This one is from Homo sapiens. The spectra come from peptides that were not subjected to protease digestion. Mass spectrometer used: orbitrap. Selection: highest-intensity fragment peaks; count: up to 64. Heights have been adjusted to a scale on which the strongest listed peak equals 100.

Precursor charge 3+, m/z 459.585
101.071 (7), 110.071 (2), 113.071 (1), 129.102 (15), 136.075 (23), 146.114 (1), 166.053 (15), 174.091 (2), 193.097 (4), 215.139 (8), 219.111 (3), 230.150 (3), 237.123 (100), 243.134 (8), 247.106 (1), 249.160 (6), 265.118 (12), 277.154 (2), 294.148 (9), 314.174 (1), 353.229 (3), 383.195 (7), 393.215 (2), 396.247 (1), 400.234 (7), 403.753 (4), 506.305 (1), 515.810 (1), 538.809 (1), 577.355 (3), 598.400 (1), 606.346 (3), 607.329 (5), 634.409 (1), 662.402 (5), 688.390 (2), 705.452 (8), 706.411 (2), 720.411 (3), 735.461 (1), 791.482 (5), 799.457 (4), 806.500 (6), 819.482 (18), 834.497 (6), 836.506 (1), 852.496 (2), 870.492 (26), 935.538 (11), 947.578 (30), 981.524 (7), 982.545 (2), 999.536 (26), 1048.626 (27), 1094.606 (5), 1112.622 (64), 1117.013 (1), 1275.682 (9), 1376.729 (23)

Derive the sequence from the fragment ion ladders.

Charge 3+ and m/z 459.585 put the neutral mass of the precursor at 1375.733 Da.

Series: y; read from: C-terminus; start: water plus a proton (19.018):
y1 166.053: +147.035 = M(+15.99)
y2 294.148: +128.095 = K
y3 393.215: +99.067 = V
y4 506.305: +113.090 = L/I
y5 662.402: +156.097 = R
y6 799.457: +137.055 = H
y7 870.492: +71.035 = A
y8 999.536: +129.044 = E
y9 1112.622: +113.086 = L/I
y10 1275.682: +163.060 = Y
What is left from the last y ion to MH+: 101.06 = T

The spectrum is assigned to TYLEAHRIVKM[Oxidation], calculated mass 1375.728 Da. Caveat: nothing in these steps tells L from I.

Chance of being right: 99%
Fragment matches: 110.071 = H immonium; 136.075 = Y immonium; 166.053 = y1; 215.139 = int LE-CO; 230.150 = y2-CH4SO; 237.123 = a2; 243.134 = int LE; 247.106 = b2-H2O; 249.160 = int YL-CO; 265.118 = b2; 277.154 = int YL; 294.148 = y2; 393.215 = y3; 400.234 = y6^2; 506.305 = y4; 598.400 = y5-CH4SO; 606.346 = b10^2; 662.402 = y5; 735.461 = y6-CH4SO; 799.457 = y6; 806.500 = y7-CH4SO; 870.492 = y7; 935.538 = y8-CH4SO; 981.524 = y8-H2O; 999.536 = y8; 1048.626 = y9-CH4SO; 1094.606 = y9-H2O; 1112.622 = y9; 1275.682 = y10; 1376.729 = parent